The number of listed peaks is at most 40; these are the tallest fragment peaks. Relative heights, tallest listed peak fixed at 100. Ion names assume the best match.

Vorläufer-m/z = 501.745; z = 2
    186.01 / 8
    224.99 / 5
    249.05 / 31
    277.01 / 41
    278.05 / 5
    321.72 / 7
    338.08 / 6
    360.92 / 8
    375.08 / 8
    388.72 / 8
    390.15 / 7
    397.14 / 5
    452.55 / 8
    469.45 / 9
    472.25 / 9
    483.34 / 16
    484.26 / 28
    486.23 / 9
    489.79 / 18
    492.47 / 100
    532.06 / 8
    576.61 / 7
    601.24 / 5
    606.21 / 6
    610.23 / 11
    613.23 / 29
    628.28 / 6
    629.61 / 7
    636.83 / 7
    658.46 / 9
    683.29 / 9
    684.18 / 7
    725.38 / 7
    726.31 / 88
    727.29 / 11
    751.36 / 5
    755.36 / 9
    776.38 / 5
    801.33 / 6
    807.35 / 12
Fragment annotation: y3 397.14, y5 613.23, y6 726.31, b2 277.01, b3 390.15, b5 606.21, a2 249.05, parent-H2O(2+) 492.47, y6 13C 727.29
Suggested sequence: FELDTSER(+6) 0.30
Precursor neutral mass: 1001.475 Da

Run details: Sample from Homo sapiens. Sample details: strain: Flp-In T-REx 293; material: cells; time: 3 h induction. Protein digestion was performed with trypsin. Acquisition instrument: LTQ Orbitrap Elite. Fragments were measured at unit resolution, so match them within 0.5 m/z.